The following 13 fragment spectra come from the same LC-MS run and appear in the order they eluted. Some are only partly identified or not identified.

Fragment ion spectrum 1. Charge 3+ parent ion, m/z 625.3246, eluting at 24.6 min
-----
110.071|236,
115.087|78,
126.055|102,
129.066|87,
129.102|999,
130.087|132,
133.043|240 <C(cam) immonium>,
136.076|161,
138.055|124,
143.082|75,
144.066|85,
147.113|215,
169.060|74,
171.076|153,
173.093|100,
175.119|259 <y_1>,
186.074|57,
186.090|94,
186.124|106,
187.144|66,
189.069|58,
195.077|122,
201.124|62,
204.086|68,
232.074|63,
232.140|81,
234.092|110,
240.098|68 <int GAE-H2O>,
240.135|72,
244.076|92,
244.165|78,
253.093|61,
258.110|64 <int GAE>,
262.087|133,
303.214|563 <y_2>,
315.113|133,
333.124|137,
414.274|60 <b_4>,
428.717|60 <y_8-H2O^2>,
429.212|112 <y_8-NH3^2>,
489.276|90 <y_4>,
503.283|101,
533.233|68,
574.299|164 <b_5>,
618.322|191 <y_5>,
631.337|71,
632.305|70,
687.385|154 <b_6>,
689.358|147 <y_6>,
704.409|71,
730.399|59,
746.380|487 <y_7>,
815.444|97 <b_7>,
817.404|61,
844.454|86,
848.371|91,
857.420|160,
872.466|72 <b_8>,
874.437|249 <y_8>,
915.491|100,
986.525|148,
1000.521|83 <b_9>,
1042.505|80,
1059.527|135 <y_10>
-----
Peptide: KLTAC[Carbamidomethyl]LQGQQGAEADKR
Certainty: very high, 99%
Molecular formula: C76H132N26O27S; Precursor mass error: +2.3 ppm; Intensity explained: 38%; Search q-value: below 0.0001
Apparently also in the isolation window: C[Carbamidomethyl]TAANVQGEAVK, 2+, precursor 624.31. Ions: 147.113 is y_1; 262.087 is b_2; 333.124 is b_3; 503.283 is y_5; 631.337 is y_6; 844.454 is y_8; 915.491 is y_9; 986.525 is y_10

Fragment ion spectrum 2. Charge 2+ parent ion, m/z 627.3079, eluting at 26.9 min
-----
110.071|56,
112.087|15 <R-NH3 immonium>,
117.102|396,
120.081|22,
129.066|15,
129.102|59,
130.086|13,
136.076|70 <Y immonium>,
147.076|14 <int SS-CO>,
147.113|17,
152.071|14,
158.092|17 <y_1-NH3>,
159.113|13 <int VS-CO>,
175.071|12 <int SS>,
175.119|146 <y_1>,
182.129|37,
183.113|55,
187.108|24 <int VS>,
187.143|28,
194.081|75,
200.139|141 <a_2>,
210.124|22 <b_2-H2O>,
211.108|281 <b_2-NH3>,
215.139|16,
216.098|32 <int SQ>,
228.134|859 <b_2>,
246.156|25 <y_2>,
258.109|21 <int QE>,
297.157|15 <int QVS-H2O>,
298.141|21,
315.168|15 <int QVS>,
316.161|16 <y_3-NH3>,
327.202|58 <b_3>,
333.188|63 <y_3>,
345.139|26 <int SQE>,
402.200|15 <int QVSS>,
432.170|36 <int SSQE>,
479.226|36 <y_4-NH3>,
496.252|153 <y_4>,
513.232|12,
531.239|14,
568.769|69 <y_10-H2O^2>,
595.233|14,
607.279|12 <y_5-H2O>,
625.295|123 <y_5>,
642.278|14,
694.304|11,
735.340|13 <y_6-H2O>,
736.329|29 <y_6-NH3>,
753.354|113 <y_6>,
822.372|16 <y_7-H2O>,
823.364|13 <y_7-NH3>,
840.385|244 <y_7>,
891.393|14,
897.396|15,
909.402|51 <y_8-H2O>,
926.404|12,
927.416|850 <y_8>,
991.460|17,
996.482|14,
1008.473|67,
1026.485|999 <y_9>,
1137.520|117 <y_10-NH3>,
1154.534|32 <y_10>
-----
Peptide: VQVSSQEYSAR
Certainty: very high, 99%
Molecular formula: C52H84N16O20; Precursor mass error: -2.8 ppm; Intensity explained: 82%; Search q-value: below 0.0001

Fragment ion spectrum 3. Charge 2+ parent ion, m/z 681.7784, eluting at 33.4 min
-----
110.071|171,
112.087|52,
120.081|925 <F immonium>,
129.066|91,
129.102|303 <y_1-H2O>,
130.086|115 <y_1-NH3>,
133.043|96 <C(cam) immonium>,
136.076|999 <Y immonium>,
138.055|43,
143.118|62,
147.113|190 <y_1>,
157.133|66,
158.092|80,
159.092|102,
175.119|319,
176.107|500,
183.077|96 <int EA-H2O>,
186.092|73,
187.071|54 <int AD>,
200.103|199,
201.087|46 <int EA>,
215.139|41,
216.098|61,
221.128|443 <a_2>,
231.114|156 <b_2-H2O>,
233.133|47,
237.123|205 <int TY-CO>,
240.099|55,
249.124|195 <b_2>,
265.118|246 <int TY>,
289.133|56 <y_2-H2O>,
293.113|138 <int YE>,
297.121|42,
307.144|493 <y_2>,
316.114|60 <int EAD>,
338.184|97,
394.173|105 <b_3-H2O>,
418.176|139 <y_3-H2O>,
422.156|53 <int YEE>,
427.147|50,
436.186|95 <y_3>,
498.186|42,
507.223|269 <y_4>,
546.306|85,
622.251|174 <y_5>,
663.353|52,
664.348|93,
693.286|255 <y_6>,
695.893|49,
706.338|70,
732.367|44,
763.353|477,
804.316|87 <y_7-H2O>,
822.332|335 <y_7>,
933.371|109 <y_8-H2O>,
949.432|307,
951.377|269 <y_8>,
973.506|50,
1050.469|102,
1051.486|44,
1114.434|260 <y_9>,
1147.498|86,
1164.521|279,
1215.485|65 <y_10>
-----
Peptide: FTYEEADAEC[Carbamidomethyl]K
Certainty: very high, 99%
Molecular formula: C58H83N13O23S; Precursor mass error: -1.7 ppm; Intensity explained: 64%; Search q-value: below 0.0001

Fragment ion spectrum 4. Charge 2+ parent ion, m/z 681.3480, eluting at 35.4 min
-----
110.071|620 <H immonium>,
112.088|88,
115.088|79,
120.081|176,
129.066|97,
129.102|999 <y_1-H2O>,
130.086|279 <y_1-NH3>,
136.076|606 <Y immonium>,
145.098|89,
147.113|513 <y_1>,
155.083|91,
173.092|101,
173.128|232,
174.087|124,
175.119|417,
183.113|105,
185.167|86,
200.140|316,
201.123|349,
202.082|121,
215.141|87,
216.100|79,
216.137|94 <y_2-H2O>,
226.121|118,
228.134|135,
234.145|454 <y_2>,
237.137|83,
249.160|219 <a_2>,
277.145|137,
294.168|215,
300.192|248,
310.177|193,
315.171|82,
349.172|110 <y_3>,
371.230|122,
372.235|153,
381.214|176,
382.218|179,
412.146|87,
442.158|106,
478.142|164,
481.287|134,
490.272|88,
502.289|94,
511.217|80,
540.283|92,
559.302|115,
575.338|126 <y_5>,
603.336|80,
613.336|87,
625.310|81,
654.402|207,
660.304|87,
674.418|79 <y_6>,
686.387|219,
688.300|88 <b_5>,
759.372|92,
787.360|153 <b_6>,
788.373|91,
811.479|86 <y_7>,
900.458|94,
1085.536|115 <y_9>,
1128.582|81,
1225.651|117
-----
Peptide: IYNC[Carbamidomethyl]HVLLDSK
Certainty: very high, 99%
Molecular formula: C60H96N16O18S; Precursor mass error: +0.4 ppm; Intensity explained: 40%; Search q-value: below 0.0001

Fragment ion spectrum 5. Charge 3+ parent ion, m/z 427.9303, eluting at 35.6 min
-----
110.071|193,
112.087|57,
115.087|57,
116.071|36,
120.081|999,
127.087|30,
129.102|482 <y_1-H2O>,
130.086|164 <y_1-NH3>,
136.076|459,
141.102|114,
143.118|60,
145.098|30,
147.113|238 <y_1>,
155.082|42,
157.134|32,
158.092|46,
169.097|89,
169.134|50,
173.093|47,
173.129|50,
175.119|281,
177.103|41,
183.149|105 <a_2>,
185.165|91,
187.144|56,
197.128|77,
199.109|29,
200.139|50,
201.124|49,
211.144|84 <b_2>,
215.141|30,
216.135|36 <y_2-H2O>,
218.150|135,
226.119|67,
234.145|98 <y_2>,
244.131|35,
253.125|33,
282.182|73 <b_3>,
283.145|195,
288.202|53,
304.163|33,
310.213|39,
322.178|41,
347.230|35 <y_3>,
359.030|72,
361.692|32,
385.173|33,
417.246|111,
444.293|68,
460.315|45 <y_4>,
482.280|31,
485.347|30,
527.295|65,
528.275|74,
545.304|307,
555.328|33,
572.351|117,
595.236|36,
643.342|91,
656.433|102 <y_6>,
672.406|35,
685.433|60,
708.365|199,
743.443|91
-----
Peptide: LPATDKPVLLSK
Certainty: high, 90%
Molecular formula: C59H104N14O17; Precursor mass error: -1.0 ppm; Intensity explained: 22%; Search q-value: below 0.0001

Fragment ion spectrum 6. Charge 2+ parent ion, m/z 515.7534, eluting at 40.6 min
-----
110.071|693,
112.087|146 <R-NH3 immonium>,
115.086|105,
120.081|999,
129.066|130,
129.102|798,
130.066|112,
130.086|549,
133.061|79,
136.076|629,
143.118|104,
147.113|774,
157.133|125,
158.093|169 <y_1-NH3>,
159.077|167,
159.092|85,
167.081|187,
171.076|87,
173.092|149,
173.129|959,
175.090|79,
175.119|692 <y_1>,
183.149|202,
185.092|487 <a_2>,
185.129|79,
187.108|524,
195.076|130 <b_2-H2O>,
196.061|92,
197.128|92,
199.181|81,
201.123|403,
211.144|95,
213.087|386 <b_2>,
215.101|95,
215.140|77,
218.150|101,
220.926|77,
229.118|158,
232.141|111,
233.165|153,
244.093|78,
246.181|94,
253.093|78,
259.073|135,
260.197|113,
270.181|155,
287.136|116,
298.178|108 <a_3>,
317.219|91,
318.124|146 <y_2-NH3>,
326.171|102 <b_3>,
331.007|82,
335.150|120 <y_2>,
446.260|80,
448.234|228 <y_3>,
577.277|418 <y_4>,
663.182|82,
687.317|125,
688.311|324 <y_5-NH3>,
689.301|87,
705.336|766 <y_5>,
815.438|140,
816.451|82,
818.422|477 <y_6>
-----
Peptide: DPLQEIC[Carbamidomethyl]R
Certainty: very high, 99%
Molecular formula: C42H71N13O15S; Precursor mass error: +0.9 ppm; Intensity explained: 31%; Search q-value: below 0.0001

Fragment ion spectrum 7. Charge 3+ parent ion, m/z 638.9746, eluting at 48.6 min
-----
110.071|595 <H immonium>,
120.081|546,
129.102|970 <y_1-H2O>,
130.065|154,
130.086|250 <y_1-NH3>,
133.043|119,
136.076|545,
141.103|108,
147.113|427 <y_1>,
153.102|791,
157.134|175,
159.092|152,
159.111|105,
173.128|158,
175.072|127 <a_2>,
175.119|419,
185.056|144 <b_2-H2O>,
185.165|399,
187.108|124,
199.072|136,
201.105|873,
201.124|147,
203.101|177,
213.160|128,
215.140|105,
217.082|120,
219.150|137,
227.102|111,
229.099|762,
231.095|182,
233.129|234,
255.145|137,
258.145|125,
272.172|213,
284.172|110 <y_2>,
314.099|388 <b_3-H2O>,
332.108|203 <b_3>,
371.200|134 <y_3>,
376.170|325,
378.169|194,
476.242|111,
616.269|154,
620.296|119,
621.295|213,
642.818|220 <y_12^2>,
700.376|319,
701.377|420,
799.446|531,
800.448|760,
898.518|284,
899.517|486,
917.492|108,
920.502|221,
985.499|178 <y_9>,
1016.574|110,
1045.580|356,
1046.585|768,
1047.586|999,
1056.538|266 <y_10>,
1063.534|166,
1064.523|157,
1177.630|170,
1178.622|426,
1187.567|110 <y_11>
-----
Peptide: DSEVLSPMADESLAVSHK
Certainty: high, 90%
Molecular formula: C80H131N21O31S; Precursor mass error: -1.1 ppm; Intensity explained: 22%; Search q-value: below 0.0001

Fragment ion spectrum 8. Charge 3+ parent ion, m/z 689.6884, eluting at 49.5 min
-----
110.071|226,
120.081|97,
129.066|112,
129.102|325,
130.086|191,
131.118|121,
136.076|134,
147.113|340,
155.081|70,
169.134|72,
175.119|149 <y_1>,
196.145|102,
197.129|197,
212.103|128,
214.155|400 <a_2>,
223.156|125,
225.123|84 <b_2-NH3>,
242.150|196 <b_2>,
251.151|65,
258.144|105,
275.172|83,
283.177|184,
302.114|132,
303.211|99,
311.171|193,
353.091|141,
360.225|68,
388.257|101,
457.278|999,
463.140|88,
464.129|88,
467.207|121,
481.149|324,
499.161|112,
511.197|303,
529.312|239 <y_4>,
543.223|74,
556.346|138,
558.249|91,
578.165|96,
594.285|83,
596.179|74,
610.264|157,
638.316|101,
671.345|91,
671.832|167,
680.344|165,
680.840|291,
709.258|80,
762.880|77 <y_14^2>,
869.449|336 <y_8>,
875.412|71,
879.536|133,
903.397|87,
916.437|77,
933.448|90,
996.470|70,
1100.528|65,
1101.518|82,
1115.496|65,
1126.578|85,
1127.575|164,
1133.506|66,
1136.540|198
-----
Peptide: LQTSLPGMEQLPGADPEKR
Certainty: high, 90%
Molecular formula: C88H147N25O30S; Precursor mass error: -1.6 ppm; Intensity explained: 15%; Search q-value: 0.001

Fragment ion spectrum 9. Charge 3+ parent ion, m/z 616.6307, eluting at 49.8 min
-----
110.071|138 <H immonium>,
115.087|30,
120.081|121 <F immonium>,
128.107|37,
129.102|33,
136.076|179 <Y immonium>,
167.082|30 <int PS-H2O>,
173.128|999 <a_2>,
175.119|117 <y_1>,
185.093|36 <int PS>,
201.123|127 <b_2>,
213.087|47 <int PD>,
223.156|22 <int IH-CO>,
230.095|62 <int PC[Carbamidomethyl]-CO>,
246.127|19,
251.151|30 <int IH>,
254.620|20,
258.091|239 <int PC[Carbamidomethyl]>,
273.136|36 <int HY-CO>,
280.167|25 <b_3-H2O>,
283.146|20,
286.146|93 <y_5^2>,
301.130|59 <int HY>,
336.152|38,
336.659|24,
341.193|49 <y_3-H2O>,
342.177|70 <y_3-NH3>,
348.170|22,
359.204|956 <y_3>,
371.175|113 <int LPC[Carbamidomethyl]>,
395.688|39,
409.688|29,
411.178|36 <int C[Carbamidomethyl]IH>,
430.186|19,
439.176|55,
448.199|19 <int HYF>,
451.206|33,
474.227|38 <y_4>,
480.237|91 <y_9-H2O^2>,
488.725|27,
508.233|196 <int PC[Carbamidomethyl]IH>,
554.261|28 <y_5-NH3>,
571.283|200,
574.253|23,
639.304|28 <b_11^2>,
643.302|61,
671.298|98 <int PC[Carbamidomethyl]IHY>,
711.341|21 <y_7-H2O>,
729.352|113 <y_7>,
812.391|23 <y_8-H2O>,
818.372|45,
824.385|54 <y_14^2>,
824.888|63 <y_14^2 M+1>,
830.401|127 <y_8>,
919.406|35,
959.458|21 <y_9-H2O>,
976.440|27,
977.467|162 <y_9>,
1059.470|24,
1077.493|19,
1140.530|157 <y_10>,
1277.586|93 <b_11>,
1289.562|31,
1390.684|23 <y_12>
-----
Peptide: SLPC[Carbamidomethyl]IHYFTGTPDPSR
Certainty: very high, 99%
Molecular formula: C82H122N22O25S; Precursor mass error: +1.6 ppm; Intensity explained: 84%; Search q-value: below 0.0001

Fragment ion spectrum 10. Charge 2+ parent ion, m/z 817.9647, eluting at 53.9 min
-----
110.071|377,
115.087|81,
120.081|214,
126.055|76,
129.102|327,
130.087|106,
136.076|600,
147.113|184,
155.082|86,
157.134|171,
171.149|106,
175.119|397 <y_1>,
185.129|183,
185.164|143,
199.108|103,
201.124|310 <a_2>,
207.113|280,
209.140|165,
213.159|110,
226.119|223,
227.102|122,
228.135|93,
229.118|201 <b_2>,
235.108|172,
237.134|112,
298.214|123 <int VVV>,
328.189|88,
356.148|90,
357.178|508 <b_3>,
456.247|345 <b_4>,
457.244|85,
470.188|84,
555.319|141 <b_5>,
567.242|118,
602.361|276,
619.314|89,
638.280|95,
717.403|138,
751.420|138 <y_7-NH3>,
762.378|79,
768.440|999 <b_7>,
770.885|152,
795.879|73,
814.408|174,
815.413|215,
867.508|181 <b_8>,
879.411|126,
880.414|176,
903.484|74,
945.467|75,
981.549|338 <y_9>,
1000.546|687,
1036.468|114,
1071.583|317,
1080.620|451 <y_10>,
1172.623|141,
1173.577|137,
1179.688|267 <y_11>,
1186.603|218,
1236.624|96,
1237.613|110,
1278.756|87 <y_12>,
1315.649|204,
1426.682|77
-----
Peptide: DIQVVVNVPPTVQAR
Certainty: very high, 99%
Molecular formula: C72H123N21O22; Precursor mass error: -0.2 ppm; Intensity explained: 35%; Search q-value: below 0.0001

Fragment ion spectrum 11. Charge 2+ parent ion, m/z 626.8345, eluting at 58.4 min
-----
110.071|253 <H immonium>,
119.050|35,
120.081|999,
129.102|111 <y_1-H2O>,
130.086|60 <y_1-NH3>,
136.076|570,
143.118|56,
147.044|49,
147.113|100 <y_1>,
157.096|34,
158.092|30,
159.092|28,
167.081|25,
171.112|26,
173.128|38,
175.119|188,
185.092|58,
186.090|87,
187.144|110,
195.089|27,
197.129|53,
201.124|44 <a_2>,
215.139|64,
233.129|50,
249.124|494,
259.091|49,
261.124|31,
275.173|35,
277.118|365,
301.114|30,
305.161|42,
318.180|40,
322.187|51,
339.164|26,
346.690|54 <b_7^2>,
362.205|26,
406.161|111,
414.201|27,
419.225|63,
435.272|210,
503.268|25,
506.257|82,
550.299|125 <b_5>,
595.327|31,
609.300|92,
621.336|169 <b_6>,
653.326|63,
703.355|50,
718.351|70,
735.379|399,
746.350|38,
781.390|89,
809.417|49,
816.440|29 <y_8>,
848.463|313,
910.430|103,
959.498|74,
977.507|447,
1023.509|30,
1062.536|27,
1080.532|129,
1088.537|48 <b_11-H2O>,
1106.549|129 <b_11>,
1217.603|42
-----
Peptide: DLAHLAAEVEGK
Certainty: low, 55%
Apparently also in the isolation window: YPSLSLHGIEGAFSGSGAK, 3+, precursor 626.65. Ions: 261.124 is b_2; 275.173 is y_3; 362.205 is y_4; 419.225 is y_5; 506.257 is y_6; 653.326 is y_7; 910.430 is y_10; 1023.509 is y_11; 1080.532 is y_12

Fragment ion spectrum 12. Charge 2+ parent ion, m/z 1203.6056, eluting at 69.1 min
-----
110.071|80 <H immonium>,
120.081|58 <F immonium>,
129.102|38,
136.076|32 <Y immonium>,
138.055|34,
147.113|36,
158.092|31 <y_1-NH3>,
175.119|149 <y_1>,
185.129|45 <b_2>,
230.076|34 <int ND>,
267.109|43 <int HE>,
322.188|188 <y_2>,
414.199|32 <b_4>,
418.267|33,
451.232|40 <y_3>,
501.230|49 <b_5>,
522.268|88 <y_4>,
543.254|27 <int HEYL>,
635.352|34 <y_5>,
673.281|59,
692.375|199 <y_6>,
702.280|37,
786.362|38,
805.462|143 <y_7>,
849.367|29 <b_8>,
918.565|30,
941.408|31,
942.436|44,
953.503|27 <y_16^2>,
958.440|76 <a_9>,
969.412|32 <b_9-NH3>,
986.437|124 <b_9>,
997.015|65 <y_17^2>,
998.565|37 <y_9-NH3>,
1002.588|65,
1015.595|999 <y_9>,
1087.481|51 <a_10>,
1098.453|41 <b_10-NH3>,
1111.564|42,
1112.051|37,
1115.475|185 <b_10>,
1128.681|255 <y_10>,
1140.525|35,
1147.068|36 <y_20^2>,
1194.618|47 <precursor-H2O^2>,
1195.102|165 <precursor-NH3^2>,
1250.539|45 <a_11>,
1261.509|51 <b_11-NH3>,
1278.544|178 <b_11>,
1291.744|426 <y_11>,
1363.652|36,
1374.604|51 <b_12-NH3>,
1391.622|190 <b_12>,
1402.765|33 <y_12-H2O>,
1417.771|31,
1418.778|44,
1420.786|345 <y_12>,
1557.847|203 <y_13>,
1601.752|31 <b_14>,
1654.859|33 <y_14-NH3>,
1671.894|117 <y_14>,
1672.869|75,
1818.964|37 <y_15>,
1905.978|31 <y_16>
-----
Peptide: IANDSSFNHEYLPILGLAEFR
Certainty: very high, 99%
Molecular formula: C110H164N28O33; Precursor mass error: -2.0 ppm; Intensity explained: 87%; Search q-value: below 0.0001

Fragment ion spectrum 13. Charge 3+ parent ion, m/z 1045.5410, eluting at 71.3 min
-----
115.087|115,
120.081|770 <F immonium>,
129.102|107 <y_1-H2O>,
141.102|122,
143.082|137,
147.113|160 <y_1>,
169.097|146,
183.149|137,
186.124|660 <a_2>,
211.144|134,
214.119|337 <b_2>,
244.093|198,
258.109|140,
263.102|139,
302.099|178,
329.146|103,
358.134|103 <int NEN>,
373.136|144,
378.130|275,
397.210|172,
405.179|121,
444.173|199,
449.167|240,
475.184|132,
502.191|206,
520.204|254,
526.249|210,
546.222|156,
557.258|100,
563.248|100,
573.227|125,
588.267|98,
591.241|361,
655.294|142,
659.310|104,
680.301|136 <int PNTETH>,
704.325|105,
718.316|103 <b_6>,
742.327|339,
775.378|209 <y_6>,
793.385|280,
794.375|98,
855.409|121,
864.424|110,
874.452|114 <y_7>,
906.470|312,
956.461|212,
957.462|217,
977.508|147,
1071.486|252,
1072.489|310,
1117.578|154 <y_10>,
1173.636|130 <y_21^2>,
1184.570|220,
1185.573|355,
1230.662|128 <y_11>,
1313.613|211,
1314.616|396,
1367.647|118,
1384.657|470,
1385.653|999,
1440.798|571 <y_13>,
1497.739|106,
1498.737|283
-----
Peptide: NVNENFAPNTETHLIPILATAVQEELEK
Certainty: high, 90%
Molecular formula: C138H220N36O47; Precursor mass error: +2.6 ppm; Intensity explained: 26%; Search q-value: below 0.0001
Apparently also in the isolation window: AAFDDAIAELDTLSEESYK, 2+, precursor 1044.49. Ions: 143.082 is b_2; 397.210 is y_3; 405.179 is b_4; 520.204 is b_5; 526.249 is y_4; 591.241 is b_6; 655.294 is y_5; 704.325 is b_7; 742.327 is y_6; 855.409 is y_7; 956.461 is y_8; 1071.486 is y_9; 1184.570 is y_10; 1313.613 is y_11; 1384.657 is y_12; 1497.739 is y_13

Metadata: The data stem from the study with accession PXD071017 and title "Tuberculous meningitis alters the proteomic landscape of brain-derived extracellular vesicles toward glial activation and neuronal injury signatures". The sample analysed here came from Oryctolagus cuniculus. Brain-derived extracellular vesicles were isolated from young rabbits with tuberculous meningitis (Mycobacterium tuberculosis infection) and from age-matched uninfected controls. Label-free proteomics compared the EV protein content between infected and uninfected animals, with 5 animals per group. The protease used was trypsin. Spectra were acquired on Orbitrap Exploris 240.